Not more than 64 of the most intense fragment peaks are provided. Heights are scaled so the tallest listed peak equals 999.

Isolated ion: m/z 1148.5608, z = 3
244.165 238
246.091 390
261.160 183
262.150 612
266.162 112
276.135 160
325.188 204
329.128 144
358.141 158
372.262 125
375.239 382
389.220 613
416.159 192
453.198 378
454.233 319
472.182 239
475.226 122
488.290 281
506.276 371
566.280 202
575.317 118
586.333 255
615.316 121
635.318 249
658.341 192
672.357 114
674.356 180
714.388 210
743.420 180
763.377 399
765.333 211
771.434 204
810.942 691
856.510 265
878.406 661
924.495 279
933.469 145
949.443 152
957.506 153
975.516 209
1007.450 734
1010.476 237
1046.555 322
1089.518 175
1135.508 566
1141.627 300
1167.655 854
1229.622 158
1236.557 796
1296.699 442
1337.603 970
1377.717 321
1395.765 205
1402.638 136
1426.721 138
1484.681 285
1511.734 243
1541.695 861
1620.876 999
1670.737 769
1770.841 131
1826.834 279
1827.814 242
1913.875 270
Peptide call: LFQVSTLDAALSGNLSGVEGFTTQEDQEMLSR
P(correct): 99%
Mods: none
Chemical formula: C147H235N39O54S
Error: +1.3 ppm
Share of listed intensity explained: 51%
Backbone bonds with an ion: 21 of 31
From protein: DNA replication licensing factor MCM5 (Mcm5, P49718)
Taxon: Mus musculus
Neutral mass: 3442.661 Da
Labelled peaks:
- 261.160: b2
- 262.150: y2
- 276.135: internal FQ
- 375.239: y3
- 389.220: b3
- 488.290: b4
- 506.276: y4
- 575.317: b5
- 635.318: y5
- 763.377: y6
- 878.406: y7
- 957.506: b9-H2O
- 975.516: b9
- 1007.450: y8
- 1046.555: b10
- 1135.508: y9
- 1141.627: b11-H2O
- 1236.557: y10
- 1337.603: y11
- 1484.681: y12
- 1541.695: y13
- 1670.737: y14
- 1826.834: y16
- 1913.875: y17

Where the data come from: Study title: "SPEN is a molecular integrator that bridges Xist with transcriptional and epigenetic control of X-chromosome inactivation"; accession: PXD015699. Source species: Mus musculus. The sample: material: nuclear extract; extract: GFP-trap immunoprecipitate. Enzyme used for proteolysis: trypsin. Precursors were fragmented using HCD; instrument: Q Exactive HF-X.